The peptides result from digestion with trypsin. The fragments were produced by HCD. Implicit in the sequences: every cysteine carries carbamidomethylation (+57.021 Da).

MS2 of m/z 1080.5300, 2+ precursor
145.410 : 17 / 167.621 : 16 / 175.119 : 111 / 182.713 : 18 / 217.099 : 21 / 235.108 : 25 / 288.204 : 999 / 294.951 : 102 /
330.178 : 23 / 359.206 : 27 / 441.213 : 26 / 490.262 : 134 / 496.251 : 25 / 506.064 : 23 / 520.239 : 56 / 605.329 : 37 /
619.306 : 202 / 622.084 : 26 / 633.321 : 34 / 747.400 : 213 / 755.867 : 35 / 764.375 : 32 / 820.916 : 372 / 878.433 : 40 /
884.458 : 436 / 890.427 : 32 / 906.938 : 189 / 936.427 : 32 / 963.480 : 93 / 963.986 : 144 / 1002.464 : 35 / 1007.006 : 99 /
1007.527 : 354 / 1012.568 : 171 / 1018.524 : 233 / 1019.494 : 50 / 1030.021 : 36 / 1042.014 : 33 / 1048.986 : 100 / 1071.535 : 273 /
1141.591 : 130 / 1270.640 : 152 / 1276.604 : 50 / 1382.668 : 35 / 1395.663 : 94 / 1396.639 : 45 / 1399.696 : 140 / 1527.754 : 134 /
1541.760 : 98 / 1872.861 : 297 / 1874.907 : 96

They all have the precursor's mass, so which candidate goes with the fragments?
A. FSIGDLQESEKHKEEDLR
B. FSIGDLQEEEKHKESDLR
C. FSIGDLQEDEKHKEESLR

Choice B, FSIGDLQEEEKHKESDLR. Looking at matched b and y ions, we get 16 for A, 23 for B and 16 for C.

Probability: 0.99
Assignments: y2 at 288.20; y7 at 884.46; y13²⁺ at 820.92; b16 at 1872.86; precursor-H2O²⁺ at 1071.54; y6 at 747.40; y5 at 619.31; y15²⁺ at 906.94; y10 at 1270.64; y16²⁺+i at 963.99; y11 at 1399.70; y12 at 1527.75; y4 at 490.26; y9 at 1141.59; y1 at 175.12; y17²⁺ at 1007.01; b13 at 1541.76; b12-H2O at 1395.66; y16²⁺ at 963.48; b5 at 520.24; b11 at 1276.60; b12-NH3 at 1396.64; y14²⁺ at 878.43; a6 at 605.33; y12-NH3²⁺ at 755.87; y11-NH3 at 1382.67; b6 at 633.32; y12²⁺ at 764.38; b8 at 890.43; b2 at 235.11; b3-H2O at 330.18; b2-H2O at 217.10